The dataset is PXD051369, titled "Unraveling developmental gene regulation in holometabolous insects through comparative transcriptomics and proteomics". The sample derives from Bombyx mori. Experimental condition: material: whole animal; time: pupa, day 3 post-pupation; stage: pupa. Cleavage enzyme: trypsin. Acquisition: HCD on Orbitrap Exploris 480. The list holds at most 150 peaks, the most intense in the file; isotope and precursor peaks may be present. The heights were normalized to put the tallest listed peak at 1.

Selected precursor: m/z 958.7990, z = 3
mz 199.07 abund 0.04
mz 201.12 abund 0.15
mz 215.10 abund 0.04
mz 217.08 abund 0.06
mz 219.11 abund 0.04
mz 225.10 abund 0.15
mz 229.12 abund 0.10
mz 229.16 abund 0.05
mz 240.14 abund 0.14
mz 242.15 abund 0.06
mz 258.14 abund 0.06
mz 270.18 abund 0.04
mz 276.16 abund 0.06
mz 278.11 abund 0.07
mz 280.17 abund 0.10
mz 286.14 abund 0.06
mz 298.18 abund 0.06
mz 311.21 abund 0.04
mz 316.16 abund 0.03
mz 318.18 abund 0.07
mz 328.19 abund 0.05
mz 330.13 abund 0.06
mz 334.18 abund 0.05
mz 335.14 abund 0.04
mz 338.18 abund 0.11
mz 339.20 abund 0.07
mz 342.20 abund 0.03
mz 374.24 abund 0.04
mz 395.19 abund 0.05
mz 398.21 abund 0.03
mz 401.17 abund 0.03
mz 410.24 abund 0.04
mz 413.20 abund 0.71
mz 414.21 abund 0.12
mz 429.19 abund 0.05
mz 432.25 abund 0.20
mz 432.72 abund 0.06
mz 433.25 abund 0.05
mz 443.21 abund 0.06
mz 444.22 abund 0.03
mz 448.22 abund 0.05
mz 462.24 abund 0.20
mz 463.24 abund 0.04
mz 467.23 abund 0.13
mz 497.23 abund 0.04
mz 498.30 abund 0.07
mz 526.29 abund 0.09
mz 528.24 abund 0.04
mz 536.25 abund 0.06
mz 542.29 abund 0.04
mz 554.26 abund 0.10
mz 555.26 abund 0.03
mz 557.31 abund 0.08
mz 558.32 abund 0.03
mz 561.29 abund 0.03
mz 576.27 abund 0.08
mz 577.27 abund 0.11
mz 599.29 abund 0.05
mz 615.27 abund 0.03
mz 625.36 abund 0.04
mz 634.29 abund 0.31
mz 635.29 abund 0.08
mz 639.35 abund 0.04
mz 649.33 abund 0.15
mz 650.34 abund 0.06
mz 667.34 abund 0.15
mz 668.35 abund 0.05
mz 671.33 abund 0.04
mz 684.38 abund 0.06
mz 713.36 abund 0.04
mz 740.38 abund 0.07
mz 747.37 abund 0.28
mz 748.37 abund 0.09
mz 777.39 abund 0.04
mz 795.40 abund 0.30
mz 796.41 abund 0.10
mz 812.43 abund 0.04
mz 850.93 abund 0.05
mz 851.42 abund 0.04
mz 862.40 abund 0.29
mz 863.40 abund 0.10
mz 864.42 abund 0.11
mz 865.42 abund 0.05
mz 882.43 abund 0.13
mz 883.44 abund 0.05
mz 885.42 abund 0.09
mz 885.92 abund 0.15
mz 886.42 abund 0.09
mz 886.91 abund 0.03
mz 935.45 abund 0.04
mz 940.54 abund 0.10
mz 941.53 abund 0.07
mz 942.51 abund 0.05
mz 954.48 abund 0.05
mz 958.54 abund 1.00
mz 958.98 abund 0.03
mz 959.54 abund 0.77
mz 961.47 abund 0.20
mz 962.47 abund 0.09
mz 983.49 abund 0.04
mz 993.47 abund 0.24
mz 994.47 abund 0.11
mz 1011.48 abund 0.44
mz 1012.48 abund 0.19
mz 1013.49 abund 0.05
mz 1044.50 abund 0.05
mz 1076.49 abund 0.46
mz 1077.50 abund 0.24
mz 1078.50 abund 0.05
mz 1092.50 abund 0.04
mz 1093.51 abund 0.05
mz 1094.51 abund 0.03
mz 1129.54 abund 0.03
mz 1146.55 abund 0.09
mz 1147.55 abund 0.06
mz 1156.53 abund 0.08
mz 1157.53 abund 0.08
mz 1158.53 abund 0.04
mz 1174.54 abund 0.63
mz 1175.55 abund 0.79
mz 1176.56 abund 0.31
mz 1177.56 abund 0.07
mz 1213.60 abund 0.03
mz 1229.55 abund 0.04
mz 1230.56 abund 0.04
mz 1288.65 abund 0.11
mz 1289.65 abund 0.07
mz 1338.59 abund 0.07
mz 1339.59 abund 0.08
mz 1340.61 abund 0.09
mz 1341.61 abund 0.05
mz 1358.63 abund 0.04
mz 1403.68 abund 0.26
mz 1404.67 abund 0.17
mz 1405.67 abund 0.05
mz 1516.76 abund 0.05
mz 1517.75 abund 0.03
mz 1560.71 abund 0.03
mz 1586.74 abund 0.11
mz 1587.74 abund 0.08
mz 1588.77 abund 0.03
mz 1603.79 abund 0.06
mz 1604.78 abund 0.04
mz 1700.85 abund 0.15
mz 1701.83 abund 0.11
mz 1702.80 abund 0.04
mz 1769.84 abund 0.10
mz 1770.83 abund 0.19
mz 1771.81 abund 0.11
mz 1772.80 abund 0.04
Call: SHLESLQSEYPSIDIVDVDIGDWEK
Probability: 0.99
Also possible: none
Modified residues: none; Theoretical neutral mass: 2873.3607 Da; Intensity explained: 67%; Bond coverage: 22 of 24; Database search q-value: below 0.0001; Source protein: Ketoreductase domain-containing protein (A0A8R1WJE0); Taxon: Bombyx mori; Order not fixed by the main ion series: S1-H2, E24-K25
Fragment ions: 199.07 int ES-H2O, 201.12 int SL, 215.10 int VD, 217.08 int ES, 225.10 b2+, 229.12 int ID, 242.15 int LQ, 258.14 y2-H2O+, 276.16 y2+, 280.17 int PSI-H2O, 286.14 int DIG, 298.18 int PSI, 328.19 int DIV, 330.13 int DVD, 334.18 b6++, 338.18 b3+, 342.20 int IDI, 398.21 b7++, 401.17 int DIGD, 413.20 int PSID, 414.21 int PSID isotope, 432.72 b8-H2O++, 443.21 int DIVD, 444.22 int DIVD isotope, 462.24 y3+, 463.24 y3+ isotope, 467.23 b4+, 526.29 int PSIDI, 536.25 b5-H2O+, 554.26 b5+, 555.26 b5+ isotope, 577.27 y4+, 625.36 int PSIDIV, 634.29 y5+, 635.29 y5+ isotope, 639.35 a6+, 649.33 b6-H2O+, 650.34 b6-H2O+ isotope, 667.34 b6+, 668.35 b6+ isotope, 747.37 y6+, 748.37 y6+ isotope, 777.39 b7-H2O+, 795.40 b7+, 796.41 b7+ isotope, 850.93 y15++, 851.42 y15++ isotope, 862.40 y7+, 863.40 y7+ isotope, 864.42 b8-H2O+, 865.42 b8-H2O+ isotope, 882.43 b8+, 883.44 b8+ isotope, 961.47 y8+, 962.47 y8+ isotope, 983.49 a9+, 993.47 b9-H2O+, 994.47 b9-H2O+ isotope, 1011.48 b9+, 1012.48 b9+ isotope, 1013.49 b9+ 2nd isotope, 1076.49 y9+, 1077.50 y9+ isotope, 1078.50 y9+ 2nd isotope, 1146.55 a10+, 1147.55 a10+ isotope, 1156.53 b10-H2O+, 1157.53 b10-H2O+ isotope, 1158.53 b10-H2O+ 2nd isotope, 1174.54 b10+, 1175.55 y10+, 1176.56 y10+ isotope, 1177.56 y10+ 2nd isotope, 1288.65 y11+, 1289.65 y11+ isotope, 1340.61 b12-H2O+, 1341.61 b12-H2O+ isotope, 1358.63 b12+, 1403.68 y12+, 1404.67 y12+ isotope, 1405.67 y12+ 2nd isotope, 1516.76 y13+, 1586.74 b14+, 1587.74 b14+ isotope, 1603.79 y14+, 1604.78 y14+ isotope, 1700.85 y15+